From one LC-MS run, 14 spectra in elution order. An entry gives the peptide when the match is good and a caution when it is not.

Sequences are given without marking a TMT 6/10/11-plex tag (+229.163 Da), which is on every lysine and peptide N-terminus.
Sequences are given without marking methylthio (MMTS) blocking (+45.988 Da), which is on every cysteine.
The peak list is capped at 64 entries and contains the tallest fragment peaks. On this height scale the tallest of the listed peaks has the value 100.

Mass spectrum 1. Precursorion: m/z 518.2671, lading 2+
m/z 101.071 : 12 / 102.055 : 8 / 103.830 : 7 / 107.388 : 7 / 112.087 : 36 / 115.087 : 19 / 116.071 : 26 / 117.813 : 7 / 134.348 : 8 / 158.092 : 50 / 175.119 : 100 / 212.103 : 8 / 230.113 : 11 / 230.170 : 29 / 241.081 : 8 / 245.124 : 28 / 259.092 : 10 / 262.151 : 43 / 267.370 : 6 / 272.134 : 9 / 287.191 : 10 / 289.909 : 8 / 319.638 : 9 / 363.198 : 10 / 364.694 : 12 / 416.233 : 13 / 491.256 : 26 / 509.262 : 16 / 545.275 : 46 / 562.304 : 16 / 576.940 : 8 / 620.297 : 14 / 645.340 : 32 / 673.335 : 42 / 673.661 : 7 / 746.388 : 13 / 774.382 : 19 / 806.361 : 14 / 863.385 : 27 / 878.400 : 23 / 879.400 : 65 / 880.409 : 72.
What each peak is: y1 +R at 175.12; y2 +S at 262.15; y3 +T at 363.20; y4 +Q at 491.26; y5 +E at 620.30; b1 +G at 287.19; b2 +E at 416.23; b3 +E at 545.28; b4 +Q at 673.34; b5 +T at 774.38; y1-NH3 at 158.09; y2-NH3 at 245.12; a4 at 645.34; a5 at 746.39; parent-H2O++ at 509.26; internal-QT-H2O at 212.10; internal-QT at 230.11; internal-EE-H2O at 241.08; internal-EE at 259.09; Imm-Q at 101.07; Imm-E at 102.06; Imm-R-NH3 at 112.09; whole tag at 230.17
Potential peptides:
1) GEEQTSR, almost certain, 99%
Mass error: +0.1 ppm
Source protein: Xin actin binding repeat containing 1 (XIRP1, G1U037)
Residues: 569-575
Residues whose order the peaks leave open: none

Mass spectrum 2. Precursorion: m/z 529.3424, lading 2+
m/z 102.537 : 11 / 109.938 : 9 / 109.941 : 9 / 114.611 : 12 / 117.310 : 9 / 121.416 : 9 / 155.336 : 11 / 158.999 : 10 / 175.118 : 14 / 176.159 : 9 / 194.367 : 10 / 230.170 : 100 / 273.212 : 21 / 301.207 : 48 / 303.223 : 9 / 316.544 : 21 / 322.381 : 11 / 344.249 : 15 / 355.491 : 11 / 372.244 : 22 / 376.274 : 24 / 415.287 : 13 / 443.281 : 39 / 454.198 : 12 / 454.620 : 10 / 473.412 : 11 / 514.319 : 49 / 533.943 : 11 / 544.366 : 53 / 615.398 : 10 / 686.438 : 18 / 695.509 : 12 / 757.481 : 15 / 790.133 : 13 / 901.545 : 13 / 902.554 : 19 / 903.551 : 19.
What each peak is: y1 +K at 376.27; y3 +PA at 544.37; y4 +A at 615.40; y5 +A at 686.44; y6 +A at 757.48; b1 +A at 301.21; b2 +A at 372.24; b3 +A at 443.28; b4 +A at 514.32; a1 at 273.21; a2 at 344.25; a3 at 415.29; whole tag at 230.17
Potential peptides:
1) AAAAPAK, almost certain, 98%
Mass error: +0.5 ppm
Residues whose order the peaks leave open: P5-A6

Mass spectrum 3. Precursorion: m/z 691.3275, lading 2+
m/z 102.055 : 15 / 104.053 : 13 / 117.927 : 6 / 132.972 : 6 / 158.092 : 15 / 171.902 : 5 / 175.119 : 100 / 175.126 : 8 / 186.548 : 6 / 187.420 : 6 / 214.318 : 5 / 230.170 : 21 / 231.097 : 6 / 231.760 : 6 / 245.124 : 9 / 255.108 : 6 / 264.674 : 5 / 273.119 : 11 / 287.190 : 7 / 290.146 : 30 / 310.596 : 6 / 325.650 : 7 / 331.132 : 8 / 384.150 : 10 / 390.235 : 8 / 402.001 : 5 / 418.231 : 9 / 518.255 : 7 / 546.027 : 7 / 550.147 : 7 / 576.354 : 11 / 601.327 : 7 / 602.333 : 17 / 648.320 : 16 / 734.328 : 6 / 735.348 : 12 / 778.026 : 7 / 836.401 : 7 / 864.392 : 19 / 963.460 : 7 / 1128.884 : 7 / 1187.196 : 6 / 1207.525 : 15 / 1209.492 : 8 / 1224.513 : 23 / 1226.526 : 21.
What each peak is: y1 +R at 175.12; y2 +D at 290.15; y4 +VE at 518.26; y6 +SE at 734.33; b1 +G at 287.19; b2 +M at 418.23; b4 +TE at 648.32; b5 +S at 735.35; b6 +E at 864.39; b7 +V at 963.46; b9 +ED at 1207.53; y1-NH3 at 158.09; y2-NH3 at 273.12; a2 at 390.24; a6 at 836.40; internal-TE at 231.10; Imm-E at 102.06; Imm-M at 104.05; whole tag at 230.17
Potential peptides:
1) GMTESEVEDR, almost certain, 99%
Mass error: +0.8 ppm
Source protein: Cullin-2 (CUL2, G1T810)
Residues: 405-414
Residues whose order the peaks leave open: T3-E4

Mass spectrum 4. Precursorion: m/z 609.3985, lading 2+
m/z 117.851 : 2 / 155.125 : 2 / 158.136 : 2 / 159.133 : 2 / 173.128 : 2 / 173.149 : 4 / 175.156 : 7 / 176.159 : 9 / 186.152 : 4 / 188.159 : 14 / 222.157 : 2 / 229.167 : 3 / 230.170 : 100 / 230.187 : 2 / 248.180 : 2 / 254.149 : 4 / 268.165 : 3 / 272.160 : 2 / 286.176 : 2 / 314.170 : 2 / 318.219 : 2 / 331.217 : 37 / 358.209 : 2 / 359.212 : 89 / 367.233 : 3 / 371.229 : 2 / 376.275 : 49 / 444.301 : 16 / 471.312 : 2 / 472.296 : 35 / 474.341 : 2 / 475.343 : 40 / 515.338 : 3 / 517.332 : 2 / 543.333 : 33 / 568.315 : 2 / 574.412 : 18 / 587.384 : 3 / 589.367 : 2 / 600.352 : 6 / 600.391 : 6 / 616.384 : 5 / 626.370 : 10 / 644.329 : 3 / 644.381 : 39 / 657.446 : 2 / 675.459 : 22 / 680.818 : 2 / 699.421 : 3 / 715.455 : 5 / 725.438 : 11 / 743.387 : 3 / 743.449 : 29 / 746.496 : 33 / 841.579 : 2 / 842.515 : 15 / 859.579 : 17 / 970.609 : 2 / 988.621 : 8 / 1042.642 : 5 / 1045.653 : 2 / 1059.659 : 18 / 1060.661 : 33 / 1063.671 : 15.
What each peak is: y1 +K at 376.28; y2 +V at 475.34; y3 +V at 574.41; y4 +T at 675.46; y5 +A at 746.50; y6 +I at 859.58; b1 +E at 359.21; b2 +I at 472.30; b3 +A at 543.33; b4 +T at 644.38; b5 +V at 743.45; b6 +V at 842.52; y4-H2O at 657.45; b4-H2O at 626.37; b5-H2O at 725.44; a1 at 331.22; a2 at 444.30; a3 at 515.34; a4 at 616.38; a5 at 715.46; parent-H2O++ at 600.39; internal-ATV-H2O at 254.15; internal-IAT-H2O at 268.17; internal-ATV at 272.16; internal-IAT at 286.18; internal-ATVV at 371.23; whole tag at 230.17
Potential peptides:
1) EIATVVK, almost certain, 98%
Mass error: +2.3 ppm
Residues whose order the peaks leave open: none

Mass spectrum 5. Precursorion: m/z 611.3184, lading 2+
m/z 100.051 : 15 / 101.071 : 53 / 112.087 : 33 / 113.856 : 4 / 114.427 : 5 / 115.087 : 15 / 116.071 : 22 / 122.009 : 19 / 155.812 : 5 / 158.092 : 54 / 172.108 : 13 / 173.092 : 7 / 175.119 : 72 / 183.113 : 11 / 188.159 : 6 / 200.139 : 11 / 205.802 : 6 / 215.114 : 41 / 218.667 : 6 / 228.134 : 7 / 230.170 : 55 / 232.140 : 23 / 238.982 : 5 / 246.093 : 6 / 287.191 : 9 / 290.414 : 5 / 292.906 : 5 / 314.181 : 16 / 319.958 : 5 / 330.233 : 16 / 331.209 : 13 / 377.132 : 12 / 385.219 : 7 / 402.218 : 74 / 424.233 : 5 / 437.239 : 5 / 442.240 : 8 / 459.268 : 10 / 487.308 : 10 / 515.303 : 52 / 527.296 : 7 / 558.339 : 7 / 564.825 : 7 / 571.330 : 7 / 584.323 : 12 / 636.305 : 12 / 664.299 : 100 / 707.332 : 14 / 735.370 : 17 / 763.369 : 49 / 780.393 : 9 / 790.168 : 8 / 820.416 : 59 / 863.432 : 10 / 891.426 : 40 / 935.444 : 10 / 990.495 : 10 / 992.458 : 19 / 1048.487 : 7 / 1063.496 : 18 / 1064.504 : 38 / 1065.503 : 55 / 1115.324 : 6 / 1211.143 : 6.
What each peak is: y1 +R at 175.12; y2 +G at 232.14; y3 +V at 331.21; y4 +Q at 459.27; y5 +V at 558.34; y6 +C at 707.33; y7 +L at 820.42; y8 +D at 935.44; b1 +G at 287.19; b2 +D at 402.22; b3 +L at 515.30; b4 +C at 664.30; b5 +V at 763.37; b6 +Q at 891.43; b7 +V at 990.50; y1-NH3 at 158.09; y2-NH3 at 215.11; y3-NH3 at 314.18; y4-NH3 at 442.24; a3 at 487.31; a4 at 636.31; a5 at 735.37; a6 at 863.43; internal-VQ-CO at 200.14; internal-VQ at 228.13; internal-CVQ at 377.13; Imm-Q at 101.07; Imm-R-NH3 at 112.09; whole tag at 230.17
Potential peptides:
1) GDLCVQVGR, almost certain, 99%
Mass error: +1.1 ppm
Source protein: Nucleoside diphosphate kinase (NME1, G1U7U3)
Residues: 106-114
Residues whose order the peaks leave open: none

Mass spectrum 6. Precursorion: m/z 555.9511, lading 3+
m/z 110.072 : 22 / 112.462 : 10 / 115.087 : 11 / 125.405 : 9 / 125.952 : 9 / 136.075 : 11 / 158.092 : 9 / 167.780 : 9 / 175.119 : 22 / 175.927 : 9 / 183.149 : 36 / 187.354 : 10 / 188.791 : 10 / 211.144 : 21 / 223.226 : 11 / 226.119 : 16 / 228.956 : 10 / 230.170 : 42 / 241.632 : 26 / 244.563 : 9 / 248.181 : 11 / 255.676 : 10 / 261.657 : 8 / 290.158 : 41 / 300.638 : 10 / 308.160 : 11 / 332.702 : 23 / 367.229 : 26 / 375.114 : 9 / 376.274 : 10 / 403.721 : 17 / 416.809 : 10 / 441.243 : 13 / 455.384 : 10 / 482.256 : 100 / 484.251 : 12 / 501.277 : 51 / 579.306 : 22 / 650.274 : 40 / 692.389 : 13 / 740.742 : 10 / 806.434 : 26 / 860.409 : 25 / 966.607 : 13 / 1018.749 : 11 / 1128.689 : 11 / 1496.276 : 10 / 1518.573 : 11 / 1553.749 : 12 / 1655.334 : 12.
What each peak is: y1 +R at 175.12; y5 at 501.28; y6 +C at 650.27; y8 +PL at 860.41; b1 +H at 367.23; b2 +D at 482.26; b2++ at 241.63; b3 +P at 579.31; b3++ at 290.16; b4 +L at 692.39; b5 +N at 806.43; b5++ at 403.72; y1-NH3 at 158.09; y5-NH3 at 484.25; internal-PL-CO at 183.15; internal-PL at 211.14; internal-PGA at 226.12; internal-CPGA at 375.11; Imm-H at 110.07; whole tag at 230.17
Potential peptides:
1) HDPLNPLCPGATR, almost certain, 99%
Mass error: -0.9 ppm
Residues whose order the peaks leave open: P6-L7, P9-T12

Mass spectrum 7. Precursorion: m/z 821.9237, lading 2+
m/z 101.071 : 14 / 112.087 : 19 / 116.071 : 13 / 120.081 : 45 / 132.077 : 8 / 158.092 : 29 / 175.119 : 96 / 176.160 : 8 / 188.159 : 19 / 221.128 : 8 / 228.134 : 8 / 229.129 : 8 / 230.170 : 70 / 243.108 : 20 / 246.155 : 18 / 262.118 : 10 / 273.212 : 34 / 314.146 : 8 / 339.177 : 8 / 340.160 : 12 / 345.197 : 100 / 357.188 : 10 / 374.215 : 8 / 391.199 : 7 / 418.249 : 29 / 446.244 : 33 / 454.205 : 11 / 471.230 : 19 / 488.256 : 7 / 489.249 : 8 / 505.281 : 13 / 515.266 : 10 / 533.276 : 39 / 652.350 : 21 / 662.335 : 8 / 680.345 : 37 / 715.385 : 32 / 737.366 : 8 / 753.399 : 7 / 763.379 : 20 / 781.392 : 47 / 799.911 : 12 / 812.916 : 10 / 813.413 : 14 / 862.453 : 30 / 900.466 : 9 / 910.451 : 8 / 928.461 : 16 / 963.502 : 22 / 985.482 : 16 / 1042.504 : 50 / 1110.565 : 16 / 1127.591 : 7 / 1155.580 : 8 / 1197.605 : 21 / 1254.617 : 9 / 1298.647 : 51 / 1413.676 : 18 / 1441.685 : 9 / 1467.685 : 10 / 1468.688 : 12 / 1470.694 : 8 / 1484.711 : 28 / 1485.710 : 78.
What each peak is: y1 +R at 175.12; y2 +A at 246.16; y3 +Q at 374.22; y4 +N at 488.26; y7 +GGL at 715.39; y8 +F at 862.45; y9 +T at 963.50; y10 +F at 1110.57; y11 +S at 1197.61; y12 +T at 1298.65; b1 +D at 345.20; b2 +T at 446.24; b3 +S at 533.28; b4 +F at 680.35; b5 +T at 781.39; b6 +F at 928.46; b7 +G at 985.48; b8 +G at 1042.50; b9 +L at 1155.58; y1-NH3 at 158.09; y2-NH3 at 229.13; y3-NH3 at 357.19; y4-NH3 at 471.23; b3-H2O at 515.27; b4-H2O at 662.34; b5-H2O at 763.38; b6-H2O at 910.45; a2 at 418.25; a3 at 505.28; a4 at 652.35; a5 at 753.40; a6 at 900.47; a9 at 1127.59; parent-H2O++ at 812.92; parent-NH3++ at 813.41; internal-LN at 228.13; internal-NQ at 243.11; internal-FGG at 262.12; internal-NQA at 314.15; Imm-Q at 101.07; Imm-R-NH3 at 112.09; Imm-F at 120.08; whole tag at 230.17
Potential peptides:
1) DTSFTFGGLNQAR, almost certain, 99%
Mass error: +0.9 ppm
Source protein: NAD(P)(+)--arginine ADP-ribosyltransferase (ART3, A0A5F9C2N4)
Residues: 166-178
Residues whose order the peaks leave open: none

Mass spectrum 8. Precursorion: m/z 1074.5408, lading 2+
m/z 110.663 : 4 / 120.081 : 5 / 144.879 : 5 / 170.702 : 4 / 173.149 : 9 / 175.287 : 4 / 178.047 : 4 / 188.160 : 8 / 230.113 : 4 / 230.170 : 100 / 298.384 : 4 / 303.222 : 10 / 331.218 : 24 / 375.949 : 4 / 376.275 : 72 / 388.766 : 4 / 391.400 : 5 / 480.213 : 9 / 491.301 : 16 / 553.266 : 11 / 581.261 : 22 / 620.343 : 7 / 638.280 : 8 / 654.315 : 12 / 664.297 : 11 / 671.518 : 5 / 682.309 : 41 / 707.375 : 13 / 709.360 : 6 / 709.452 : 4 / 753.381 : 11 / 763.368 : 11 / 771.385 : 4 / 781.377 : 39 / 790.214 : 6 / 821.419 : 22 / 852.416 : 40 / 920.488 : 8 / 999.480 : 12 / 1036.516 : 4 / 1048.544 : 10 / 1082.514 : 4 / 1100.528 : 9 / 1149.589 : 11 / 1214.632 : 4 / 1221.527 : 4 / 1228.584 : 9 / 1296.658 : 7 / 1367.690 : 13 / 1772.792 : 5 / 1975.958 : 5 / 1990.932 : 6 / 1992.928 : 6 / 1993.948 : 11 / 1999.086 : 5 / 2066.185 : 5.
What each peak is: y1 +K at 376.28; y2 +D at 491.30; y3 +E at 620.34; y4 +S at 707.38; y5 +N at 821.42; y6 +V at 920.49; y7 +Q at 1048.54; y8 +T at 1149.59; y9 +F at 1296.66; y10 +A at 1367.69; b1 +T at 331.22; b2 +C at 480.21; b3 +T at 581.26; b4 +T at 682.31; b5 +V at 781.38; b6 +A at 852.42; b7 +F at 999.48; b8 +T at 1100.53; b9 +Q at 1228.58; b14 at 1772.79; b4-H2O at 664.30; b5-H2O at 763.37; b8-H2O at 1082.51; a1 at 303.22; a3 at 553.27; a4 at 654.32; a5 at 753.38; internal-TQ at 230.11; Imm-F at 120.08; whole tag at 230.17
Potential peptides:
1) TCTTVAFTQVNSEDK, almost certain, 99%
Mass error: +1.2 ppm
Source protein: Large ribosomal subunit protein eL8 (RPL7A, G1STW0)
Residues: 251-265
Residues whose order the peaks leave open: none

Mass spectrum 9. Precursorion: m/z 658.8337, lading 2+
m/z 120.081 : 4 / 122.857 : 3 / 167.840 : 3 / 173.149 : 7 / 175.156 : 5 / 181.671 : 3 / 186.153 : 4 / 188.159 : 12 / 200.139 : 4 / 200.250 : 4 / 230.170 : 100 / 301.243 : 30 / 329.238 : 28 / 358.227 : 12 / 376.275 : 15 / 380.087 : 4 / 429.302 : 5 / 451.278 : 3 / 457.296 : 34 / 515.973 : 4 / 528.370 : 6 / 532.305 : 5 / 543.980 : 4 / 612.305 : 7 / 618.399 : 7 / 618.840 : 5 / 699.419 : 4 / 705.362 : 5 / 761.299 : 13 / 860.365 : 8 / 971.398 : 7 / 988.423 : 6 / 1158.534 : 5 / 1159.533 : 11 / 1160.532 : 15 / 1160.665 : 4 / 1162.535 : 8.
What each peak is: y1 +K at 376.28; y3 +SC at 612.31; y4 +C at 761.30; y5 +V at 860.37; y6 +Q at 988.42; b1 +V at 329.24; b2 +Q at 457.30; b4 +VC at 705.36; y6-NH3 at 971.40; a1 at 301.24; a2 at 429.30; a3 at 528.37; whole tag at 230.17
Potential peptides:
1) VQVCSCK, almost certain, 99%
Mass error: +0.2 ppm
Source protein: Cadherin-13 (CDH13, G1TL92)
Residues: 610-616
Residues whose order the peaks leave open: S5-C6

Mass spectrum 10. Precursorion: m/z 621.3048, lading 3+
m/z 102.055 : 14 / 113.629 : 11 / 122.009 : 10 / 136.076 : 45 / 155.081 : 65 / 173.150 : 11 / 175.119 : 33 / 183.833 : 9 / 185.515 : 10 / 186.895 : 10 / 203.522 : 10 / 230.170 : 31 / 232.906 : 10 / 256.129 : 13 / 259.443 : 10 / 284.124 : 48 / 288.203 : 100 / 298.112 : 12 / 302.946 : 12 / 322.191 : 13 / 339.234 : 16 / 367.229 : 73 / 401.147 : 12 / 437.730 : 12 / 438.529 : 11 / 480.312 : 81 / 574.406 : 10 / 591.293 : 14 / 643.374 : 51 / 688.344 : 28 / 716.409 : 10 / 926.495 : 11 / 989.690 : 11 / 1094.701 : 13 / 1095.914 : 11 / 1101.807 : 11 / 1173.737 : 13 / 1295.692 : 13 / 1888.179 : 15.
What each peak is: y1 +R at 175.12; y2 +I at 288.20; y5 +GMD at 591.29; y6 +P at 688.34; b1 +H at 367.23; b2 +L at 480.31; b3 +Y at 643.37; b3++ at 322.19; b6 +PGE at 926.50; a1 at 339.23; internal-PG at 155.08; internal-PGE at 284.12; internal-PGMD at 401.15; Imm-E at 102.06; Imm-Y at 136.08; whole tag at 230.17
Potential peptides:
1) HLYPGEVCPGMDIR, almost certain, 99%
Mass error: +2.0 ppm
Residues whose order the peaks leave open: P4-E6, V7-C8, G10-D12

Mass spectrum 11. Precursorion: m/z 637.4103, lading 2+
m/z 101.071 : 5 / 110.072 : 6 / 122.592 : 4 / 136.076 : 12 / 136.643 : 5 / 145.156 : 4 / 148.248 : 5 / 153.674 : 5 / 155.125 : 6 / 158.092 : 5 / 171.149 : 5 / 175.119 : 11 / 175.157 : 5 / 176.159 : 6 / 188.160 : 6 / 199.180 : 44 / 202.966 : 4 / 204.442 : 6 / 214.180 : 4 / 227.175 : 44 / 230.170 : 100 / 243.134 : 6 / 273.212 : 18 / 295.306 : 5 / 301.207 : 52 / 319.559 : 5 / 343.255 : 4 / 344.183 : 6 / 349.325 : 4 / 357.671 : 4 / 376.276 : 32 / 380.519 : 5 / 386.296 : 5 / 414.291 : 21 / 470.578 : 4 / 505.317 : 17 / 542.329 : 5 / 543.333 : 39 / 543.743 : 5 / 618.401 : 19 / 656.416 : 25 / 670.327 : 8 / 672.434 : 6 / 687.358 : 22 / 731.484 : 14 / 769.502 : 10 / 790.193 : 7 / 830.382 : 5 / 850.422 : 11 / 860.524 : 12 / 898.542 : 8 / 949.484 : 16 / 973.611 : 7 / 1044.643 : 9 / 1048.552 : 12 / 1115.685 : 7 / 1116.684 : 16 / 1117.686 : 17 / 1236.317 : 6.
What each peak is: y1 +K at 376.28; y2 +E at 505.32; y3 +L at 618.40; y4 +L at 731.48; y5 +E at 860.52; y6 +L at 973.61; b1 +A at 301.21; b2 +L at 414.29; b3 +E at 543.33; b4 +L at 656.42; b5 +L at 769.50; b6 +E at 898.54; a1 at 273.21; a2 at 386.30; whole tag at 230.17
Potential peptides:
1) ALELLEK, about even, 50%
2) AIELLEK, about even, 50%
Leucine and isoleucine cannot be told apart here.

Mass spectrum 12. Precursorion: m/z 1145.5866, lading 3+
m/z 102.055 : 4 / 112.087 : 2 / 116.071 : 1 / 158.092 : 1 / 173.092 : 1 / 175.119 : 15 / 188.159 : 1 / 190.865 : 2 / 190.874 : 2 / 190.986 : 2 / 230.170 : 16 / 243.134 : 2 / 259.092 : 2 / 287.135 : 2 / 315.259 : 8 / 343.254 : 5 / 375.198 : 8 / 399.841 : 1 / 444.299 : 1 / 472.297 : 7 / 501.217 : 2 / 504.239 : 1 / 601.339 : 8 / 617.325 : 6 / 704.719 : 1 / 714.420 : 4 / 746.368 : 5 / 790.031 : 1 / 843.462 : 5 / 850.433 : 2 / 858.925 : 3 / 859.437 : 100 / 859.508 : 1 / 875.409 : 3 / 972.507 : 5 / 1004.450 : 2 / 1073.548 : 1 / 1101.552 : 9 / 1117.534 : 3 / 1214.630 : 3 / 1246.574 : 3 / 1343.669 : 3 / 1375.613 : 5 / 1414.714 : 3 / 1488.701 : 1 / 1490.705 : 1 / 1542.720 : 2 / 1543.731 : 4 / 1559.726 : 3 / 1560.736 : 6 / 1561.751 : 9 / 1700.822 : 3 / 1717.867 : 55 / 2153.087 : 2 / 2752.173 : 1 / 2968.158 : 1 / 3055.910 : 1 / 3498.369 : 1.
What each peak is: y1 +R at 175.12; y8 at 843.46; y12++ at 617.33; y17++ at 859.44; y30++ at 1559.73; b14 at 1717.87; y1-NH3 at 158.09; y9-H2O at 972.51; y17-H2O++ at 850.43; b14-NH3 at 1700.82; Imm-E at 102.06; Imm-R-NH3 at 112.09; whole tag at 230.17
Potential peptides:
1) SYSNIPVPSLQGMNEGPSNSVGFSANSPVLR, about even, 60%

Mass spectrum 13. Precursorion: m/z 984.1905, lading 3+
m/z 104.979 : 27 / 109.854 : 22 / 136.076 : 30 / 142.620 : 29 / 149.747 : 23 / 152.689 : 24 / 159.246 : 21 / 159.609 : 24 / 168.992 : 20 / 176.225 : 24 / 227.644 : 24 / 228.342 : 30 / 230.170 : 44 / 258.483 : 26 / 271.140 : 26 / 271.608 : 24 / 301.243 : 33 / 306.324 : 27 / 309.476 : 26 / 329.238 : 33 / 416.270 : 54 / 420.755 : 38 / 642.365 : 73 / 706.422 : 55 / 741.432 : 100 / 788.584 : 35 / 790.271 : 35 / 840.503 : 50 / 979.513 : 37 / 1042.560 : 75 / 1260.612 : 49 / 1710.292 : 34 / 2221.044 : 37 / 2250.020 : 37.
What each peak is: y6 at 706.42; y9 +SAD at 979.51; b1 +V at 329.24; b2 +S at 416.27; b4 +PE at 642.37; b5 +V at 741.43; b6 +V at 840.50; b8 +DS at 1042.56; a1 at 301.24; internal-VGN at 271.14; Imm-Y at 136.08; whole tag at 230.17
Potential peptides:
1) VSPEVVDSVVVGNVM[+15.9949]QSSADAIYLAR, highly likely, 90%
Mass error: +6.0 ppm
Source protein: Acetyl-CoA acyltransferase 2 (ACAA2, A0A5F9C1N1)
Residues: 46-71
Residues whose order the peaks leave open: P3-E4, D7-S8, V9-S17, S18-D20, A21-R26

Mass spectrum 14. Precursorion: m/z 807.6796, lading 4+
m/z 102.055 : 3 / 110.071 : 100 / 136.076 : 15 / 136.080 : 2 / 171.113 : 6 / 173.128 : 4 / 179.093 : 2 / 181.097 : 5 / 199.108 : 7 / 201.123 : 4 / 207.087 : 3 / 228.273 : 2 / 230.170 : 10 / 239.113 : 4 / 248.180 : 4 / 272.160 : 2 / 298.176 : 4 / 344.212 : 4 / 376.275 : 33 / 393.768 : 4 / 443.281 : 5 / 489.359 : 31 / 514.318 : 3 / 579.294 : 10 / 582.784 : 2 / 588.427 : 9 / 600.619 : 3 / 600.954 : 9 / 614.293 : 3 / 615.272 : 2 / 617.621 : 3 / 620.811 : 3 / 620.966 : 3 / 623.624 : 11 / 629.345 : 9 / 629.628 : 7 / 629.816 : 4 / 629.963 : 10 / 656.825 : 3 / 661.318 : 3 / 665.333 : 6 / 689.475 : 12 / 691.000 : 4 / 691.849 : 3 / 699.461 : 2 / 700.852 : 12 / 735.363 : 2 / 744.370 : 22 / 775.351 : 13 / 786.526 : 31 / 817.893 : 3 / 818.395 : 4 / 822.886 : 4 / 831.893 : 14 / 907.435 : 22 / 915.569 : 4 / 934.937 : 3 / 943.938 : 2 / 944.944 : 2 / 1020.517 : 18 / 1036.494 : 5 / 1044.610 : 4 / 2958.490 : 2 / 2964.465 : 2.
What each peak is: y1 +K at 376.28; y2 +I at 489.36; y3 +V at 588.43; y4 +T at 689.48; y5 +P at 786.53; y5++ at 393.77; y6 +E at 915.57; y7 +E at 1044.61; b1 +N at 344.21; b2 +V at 443.28; b3 +A at 514.32; b4 +D at 629.35; b5 +D at 744.37; b6 +Y at 907.44; b7 +I at 1020.52; b8++ +H at 579.29; b9++ +T at 629.82; b10++ +A at 665.33; b11++ +A at 700.85; b12++ +C at 775.35; b13++ +L at 831.89; b14+++ +H at 600.62; b15++ +S at 943.94; b15+++ at 629.63; b17+++ +LA at 691.00; b9-H2O++ at 620.81; b10-NH3++ at 656.83; b11-H2O++ at 691.85; b13-H2O++ at 822.89; b15-H2O++ at 934.94; internal-VA at 171.11; internal-SL-CO at 173.13; internal-PT-H2O at 181.10; internal-PT at 199.11; internal-SL at 201.12; internal-HT at 239.11; internal-SLA at 272.16; internal-PTV at 298.18; Imm-E at 102.06; Imm-H at 110.07; Imm-Y at 136.08; whole tag at 230.17; b15+++ isotope at 629.96
Potential peptides:
1) NVADDYIHTAACLHSLALEEPTVIK, almost certain, 99%
Mass error: +3.7 ppm
Residues whose order the peaks leave open: L16-A17

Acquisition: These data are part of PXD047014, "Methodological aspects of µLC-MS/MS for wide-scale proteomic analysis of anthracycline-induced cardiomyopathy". The specimen is from Oryctolagus cuniculus. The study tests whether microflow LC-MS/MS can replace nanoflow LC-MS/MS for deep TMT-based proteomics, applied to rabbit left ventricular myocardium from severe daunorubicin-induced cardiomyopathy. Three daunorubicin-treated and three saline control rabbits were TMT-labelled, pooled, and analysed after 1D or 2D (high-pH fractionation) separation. Experimental condition: strain: New Zealand White; material: left ventricular myocardium; tmt channels: daunorubicin-treated and saline control, 3 animals each. Digestion: trypsin. For these measurements the instrument was Q Exactive and fragmentation was done by HCD.